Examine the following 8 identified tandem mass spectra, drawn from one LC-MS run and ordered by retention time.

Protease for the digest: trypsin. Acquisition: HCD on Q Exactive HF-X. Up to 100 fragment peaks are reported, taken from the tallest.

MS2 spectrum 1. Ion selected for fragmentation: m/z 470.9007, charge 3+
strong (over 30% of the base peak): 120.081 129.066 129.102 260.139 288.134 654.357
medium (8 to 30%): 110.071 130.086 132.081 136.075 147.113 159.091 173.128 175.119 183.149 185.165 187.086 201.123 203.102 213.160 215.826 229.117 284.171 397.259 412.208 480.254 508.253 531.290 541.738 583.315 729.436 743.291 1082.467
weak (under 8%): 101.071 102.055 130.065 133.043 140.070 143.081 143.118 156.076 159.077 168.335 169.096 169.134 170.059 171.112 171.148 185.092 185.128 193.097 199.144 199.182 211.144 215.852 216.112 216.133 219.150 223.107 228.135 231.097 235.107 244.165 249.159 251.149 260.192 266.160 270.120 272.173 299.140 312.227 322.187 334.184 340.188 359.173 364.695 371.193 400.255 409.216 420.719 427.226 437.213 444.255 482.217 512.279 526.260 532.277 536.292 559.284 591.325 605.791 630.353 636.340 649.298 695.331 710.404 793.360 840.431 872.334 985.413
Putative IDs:
1. LSKPLEC[Carbamidomethyl]TC[Carbamidomethyl]FR (prob. 90%)
Molecular formula: C60H99N17O18S2; Error: +0.5 ppm; Share of listed intensity explained: 14%; Bond coverage: 9 of 10; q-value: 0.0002; Observed mass: 1409.680 Da
Matched peaks: 102.055 [imm(E)]; 120.081 [imm(F)]; 133.043 [imm(C(cam))]; 173.128 [a2]; 175.119 [y1]; 201.123 [b2]; 322.187 [y2]; 482.217 [y3]; 541.738 [y8++]; 605.791 [y9++]; 649.298 [y10++]; 743.291 [y5]; 872.334 [y6]; 985.413 [y7]; 1082.467 [y8]

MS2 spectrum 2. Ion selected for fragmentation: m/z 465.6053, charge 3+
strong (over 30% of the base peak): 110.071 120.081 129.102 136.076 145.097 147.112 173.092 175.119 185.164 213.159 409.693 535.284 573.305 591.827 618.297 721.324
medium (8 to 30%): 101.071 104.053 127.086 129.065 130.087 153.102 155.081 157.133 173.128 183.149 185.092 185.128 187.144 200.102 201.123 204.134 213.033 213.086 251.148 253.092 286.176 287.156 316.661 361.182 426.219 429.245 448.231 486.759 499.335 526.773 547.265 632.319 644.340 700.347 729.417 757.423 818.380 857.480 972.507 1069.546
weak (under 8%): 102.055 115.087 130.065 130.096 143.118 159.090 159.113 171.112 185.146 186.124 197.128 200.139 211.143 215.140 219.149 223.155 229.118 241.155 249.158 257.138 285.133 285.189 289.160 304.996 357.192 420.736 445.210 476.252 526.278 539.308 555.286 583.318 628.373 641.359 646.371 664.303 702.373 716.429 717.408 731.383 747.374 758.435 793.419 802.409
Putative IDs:
1. IVLPDQTERPVK (prob. 99%)
Molecular formula: C62H107N17O19; Error: +0.8 ppm; Share of listed intensity explained: 34%; Bond coverage: 9 of 11; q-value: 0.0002; Observed mass: 1393.794 Da
Matched peaks: 101.071 [imm(Q)]; 102.055 [imm(E)]; 129.102 [y1-H2O]; 130.087 [y1-NH3]; 147.112 [y1]; 185.164 [a2]; 213.159 [b2]; 357.192 [y9+++]; 429.245 [y7++]; 486.759 [y8++]; 499.335 [y4]; 526.278 [y9-H2O++]; 526.773 [y9-NH3++]; 535.284 [y9++]; 583.318 [y10-NH3++]; 591.827 [y10++]; 628.373 [y5]; 641.359 [y11++]; 729.417 [y6]; 857.480 [y7]; 972.507 [y8]

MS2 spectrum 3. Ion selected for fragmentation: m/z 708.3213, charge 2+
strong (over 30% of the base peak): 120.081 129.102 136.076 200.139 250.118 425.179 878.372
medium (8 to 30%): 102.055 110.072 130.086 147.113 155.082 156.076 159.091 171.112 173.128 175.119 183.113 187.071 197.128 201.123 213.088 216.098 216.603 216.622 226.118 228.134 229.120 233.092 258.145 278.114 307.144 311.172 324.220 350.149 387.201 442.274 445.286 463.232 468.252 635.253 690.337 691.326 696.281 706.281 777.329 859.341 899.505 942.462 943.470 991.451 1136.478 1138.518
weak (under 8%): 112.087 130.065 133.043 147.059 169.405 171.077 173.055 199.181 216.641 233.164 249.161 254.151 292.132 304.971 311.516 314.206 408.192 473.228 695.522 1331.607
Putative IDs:
1. NYFITAADEDEK (prob. 99%)
Molecular formula: C62H90N14O24; Error: +2.0 ppm; Share of listed intensity explained: 48%; Bond coverage: 7 of 11; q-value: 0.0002; Observed mass: 1414.628 Da
Matched peaks: 102.055 [imm(E)]; 120.081 [imm(F)]; 129.102 [y1-H2O]; 130.086 [y1-NH3]; 136.076 [imm(Y)]; 147.113 [y1]; 187.071 [internal-AD]; 250.118 [a2]; 258.145 [y2-H2O]; 278.114 [b2]; 425.179 [b3]; 635.253 [y5]; 706.281 [y6]; 777.329 [y7]; 878.372 [y8]; 991.451 [y9]; 1138.518 [y10]

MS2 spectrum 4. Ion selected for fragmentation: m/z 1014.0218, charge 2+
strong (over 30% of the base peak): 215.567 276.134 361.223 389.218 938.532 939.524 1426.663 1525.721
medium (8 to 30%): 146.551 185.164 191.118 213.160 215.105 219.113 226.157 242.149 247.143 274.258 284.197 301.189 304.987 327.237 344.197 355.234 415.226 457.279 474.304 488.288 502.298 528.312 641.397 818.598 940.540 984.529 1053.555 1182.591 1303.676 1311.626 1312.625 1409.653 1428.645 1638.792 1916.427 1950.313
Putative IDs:
1. FAGLLVDEEDPAEIINGPK (prob. 99%)
Molecular formula: C91H143N21O31; Error: +1.6 ppm; Share of listed intensity explained: 69%; Bond coverage: 13 of 18; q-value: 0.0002; Observed mass: 2026.029 Da
Matched peaks: 185.164 [internal-LV-CO]; 191.118 [a2]; 213.160 [internal-LV]; 219.113 [b2]; 242.149 [internal-AGL]; 276.134 [b3]; 284.197 [internal-GLL]; 301.189 [y3]; 355.234 [internal-AGLL]; 361.223 [a4]; 389.218 [b4]; 415.226 [y4]; 474.304 [a5]; 502.298 [b5]; 528.312 [y5]; 641.397 [y6]; 938.532 [y9]; 1053.555 [y10]; 1182.591 [y11]; 1311.626 [y12]; 1312.625 [y12 13C]; 1409.653 [y13-NH3]; 1426.663 [y13]; 1525.721 [y14]; 1638.792 [y15]

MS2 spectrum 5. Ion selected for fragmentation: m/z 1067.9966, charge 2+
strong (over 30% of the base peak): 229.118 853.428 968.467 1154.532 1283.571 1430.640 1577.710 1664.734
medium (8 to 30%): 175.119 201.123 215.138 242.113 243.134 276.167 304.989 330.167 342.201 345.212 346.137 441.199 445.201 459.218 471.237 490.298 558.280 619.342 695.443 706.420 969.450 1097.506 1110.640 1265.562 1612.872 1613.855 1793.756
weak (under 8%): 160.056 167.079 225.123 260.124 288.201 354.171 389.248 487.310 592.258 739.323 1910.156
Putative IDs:
1. VEIESFFEGEDFSETLTR (prob. 99%)
Molecular formula: C95H139N21O35; Error: +2.1 ppm; Share of listed intensity explained: 74%; Bond coverage: 15 of 17; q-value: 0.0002; Observed mass: 2133.979 Da
Matched peaks: 175.119 [y1]; 201.123 [a2]; 215.138 [internal-TL]; 225.123 [internal-EI-H2O]; 229.118 [b2]; 243.134 [internal-EI]; 276.167 [y2]; 330.167 [internal-IES]; 342.201 [b3]; 389.248 [y3]; 471.237 [b4]; 490.298 [y4]; 558.280 [b5]; 619.342 [y5]; 853.428 [y7]; 968.467 [y8]; 1097.506 [y9]; 1154.532 [y10]; 1265.562 [y11-H2O]; 1283.571 [y11]; 1430.640 [y12]; 1577.710 [y13]; 1664.734 [y14]

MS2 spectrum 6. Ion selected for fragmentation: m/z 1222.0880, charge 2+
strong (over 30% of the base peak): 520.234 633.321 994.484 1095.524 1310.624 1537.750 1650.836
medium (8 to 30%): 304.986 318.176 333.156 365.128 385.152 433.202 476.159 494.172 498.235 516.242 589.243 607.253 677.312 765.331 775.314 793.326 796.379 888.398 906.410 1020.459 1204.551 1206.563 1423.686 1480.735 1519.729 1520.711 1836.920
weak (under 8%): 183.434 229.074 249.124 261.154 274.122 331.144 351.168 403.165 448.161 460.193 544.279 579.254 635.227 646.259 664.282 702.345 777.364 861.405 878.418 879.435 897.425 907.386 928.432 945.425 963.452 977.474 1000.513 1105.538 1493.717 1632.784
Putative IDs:
1. EFGC[Carbamidomethyl]LWLGGLSQTPTYLSDGNK (prob. 99%)
Molecular formula: C109H163N27O35S; Error: +3.6 ppm; Share of listed intensity explained: 79%; Bond coverage: 16 of 21; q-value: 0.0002; Observed mass: 2442.161 Da
Matched peaks: 249.124 [a2]; 261.154 [y2]; 274.122 [internal-C[Carbamidomethyl]L]; 318.176 [y3]; 331.144 [internal-GC[Carbamidomethyl]L]; 365.128 [internal-FGC[Carbamidomethyl]]; 433.202 [y4]; 476.159 [b4-H2O]; 494.172 [b4]; 520.234 [y5]; 579.254 [a5]; 589.243 [b5-H2O]; 607.253 [b5]; 633.321 [y6]; 677.312 [internal-PTYLSD]; 775.314 [b6-H2O]; 793.326 [b6]; 796.379 [y7]; 878.418 [a7]; 879.435 [y8-H2O]; 888.398 [b7-H2O]; 897.425 [y8]; 906.410 [b7]; 945.425 [b8-H2O]; 963.452 [b8]; 977.474 [y9-NH3]; 994.484 [y9]; 1020.459 [b9]; 1095.524 [y10]; 1206.563 [y11-NH3]; 1310.624 [y12]; 1423.686 [y13]; 1480.735 [y14]; 1519.729 [y15-H2O]; 1520.711 [y15-NH3]; 1537.750 [y15]; 1650.836 [y16]; 1836.920 [y17]

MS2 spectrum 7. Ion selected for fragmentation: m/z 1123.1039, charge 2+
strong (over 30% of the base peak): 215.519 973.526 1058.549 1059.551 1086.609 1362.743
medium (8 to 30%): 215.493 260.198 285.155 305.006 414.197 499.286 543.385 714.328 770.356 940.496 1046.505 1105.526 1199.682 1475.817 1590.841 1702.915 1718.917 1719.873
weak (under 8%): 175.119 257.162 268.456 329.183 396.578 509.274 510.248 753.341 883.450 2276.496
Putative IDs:
1. LENGIQDIYILGEDEGLILK (prob. 99%)
Molecular formula: C101H165N23O34; Error: +1.9 ppm; Share of listed intensity explained: 46%; Bond coverage: 10 of 19; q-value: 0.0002; Observed mass: 2244.193 Da
Matched peaks: 260.198 [y2]; 285.155 [internal-NGI]; 329.183 [a3]; 414.197 [b4]; 509.274 [b5-H2O]; 510.248 [b5-NH3]; 543.385 [y5]; 753.341 [b7-NH3]; 770.356 [b7]; 883.450 [b8]; 973.526 [y9]; 1046.505 [b9]; 1086.609 [y10]; 1199.682 [y11]; 1362.743 [y12]; 1475.817 [y13]; 1590.841 [y14]; 1718.917 [y15]

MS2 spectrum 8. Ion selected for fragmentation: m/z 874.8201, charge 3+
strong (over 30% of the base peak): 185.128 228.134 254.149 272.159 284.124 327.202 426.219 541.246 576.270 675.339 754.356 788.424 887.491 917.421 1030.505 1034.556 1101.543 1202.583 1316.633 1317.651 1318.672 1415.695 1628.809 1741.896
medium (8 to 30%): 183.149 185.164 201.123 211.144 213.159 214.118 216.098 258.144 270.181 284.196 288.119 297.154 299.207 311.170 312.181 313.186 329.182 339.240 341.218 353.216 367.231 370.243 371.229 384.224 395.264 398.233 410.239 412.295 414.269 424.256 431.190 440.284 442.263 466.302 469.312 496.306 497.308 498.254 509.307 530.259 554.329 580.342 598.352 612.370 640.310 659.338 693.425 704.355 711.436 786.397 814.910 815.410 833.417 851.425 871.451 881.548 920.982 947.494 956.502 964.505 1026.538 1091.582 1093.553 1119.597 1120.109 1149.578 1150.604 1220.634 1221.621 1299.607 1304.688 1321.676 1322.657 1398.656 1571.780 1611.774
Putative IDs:
1. IASLGLGVAVVGGVVNTALYNVEGGHR (prob. 90%)
Molecular formula: C116H192N34O35; Error: +3.6 ppm; Share of listed intensity explained: 20%; Bond coverage: 11 of 26; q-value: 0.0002; Observed mass: 2621.438 Da
Matched peaks: 185.128 [b2]; 254.149 [b3-H2O]; 272.159 [b3]; 312.181 [y2]; 367.231 [b4-H2O]; 414.269 [a5]; 424.256 [b5-H2O]; 426.219 [y4]; 442.263 [b5]; 612.370 [b7]; 693.425 [b8-H2O]; 711.436 [b8]; 871.451 [y17++]; 881.548 [b10]; 920.982 [y18++]; 947.494 [y19-H2O++]; 956.502 [y19++]; 1034.556 [y21++]; 1119.597 [y23++]; 1741.896 [y17]